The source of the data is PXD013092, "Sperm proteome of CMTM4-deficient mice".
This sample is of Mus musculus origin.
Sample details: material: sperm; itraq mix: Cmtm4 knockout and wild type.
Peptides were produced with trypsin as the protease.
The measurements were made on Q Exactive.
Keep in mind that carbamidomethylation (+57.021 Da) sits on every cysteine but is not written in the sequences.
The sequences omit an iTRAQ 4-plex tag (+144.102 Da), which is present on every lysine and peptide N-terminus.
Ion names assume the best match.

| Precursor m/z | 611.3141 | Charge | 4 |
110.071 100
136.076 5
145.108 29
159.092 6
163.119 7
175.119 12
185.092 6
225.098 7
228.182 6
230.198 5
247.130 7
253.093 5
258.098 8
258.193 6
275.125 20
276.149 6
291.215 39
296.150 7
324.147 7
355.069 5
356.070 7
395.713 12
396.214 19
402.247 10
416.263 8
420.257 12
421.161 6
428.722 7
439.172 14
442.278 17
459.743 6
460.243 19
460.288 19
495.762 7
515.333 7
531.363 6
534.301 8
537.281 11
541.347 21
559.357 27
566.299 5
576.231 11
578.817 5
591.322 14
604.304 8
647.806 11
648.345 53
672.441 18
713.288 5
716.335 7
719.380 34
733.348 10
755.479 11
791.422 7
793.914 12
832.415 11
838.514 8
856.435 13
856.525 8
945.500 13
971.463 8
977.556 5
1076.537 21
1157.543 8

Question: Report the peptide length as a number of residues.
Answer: Residue count: 19.

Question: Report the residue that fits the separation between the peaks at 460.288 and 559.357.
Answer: The gap comes to 99.069. The residue that fits is valine (V), residue mass 99.068.

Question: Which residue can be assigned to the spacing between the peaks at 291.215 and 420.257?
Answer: Here the gap is 129.042, a match for glutamate (E) with its residue mass of 129.043.

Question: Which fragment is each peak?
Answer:
110.07  imm H
145.11  whole tag
159.09  imm W
225.10  internal DH-CO
230.20  a1
247.13  internal HH-CO
253.09  internal DH
258.19  b1
275.13  internal HH
291.22  y1
296.15  internal HW-CO
324.15  internal HW
402.25  y2-H2O
420.26  y2
428.72  y7^2
439.17  internal HWD
442.28  b3-H2O
460.29  b3
531.36  a4
534.30  y3
541.35  b4-H2O
559.36  b4
576.23  internal HHWD
591.32  y4
647.81  y10^2
648.35  y5
672.44  b5
716.34  y11^2
719.38  y6
755.48  b6-H2O
793.91  b12^2
856.44  y7
856.53  b7-H2O
971.46  y8
1157.54  y9

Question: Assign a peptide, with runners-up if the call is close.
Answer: LTTVLTTHHHWDHAGGNEK, very likely, 90%

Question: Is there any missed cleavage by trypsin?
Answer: None.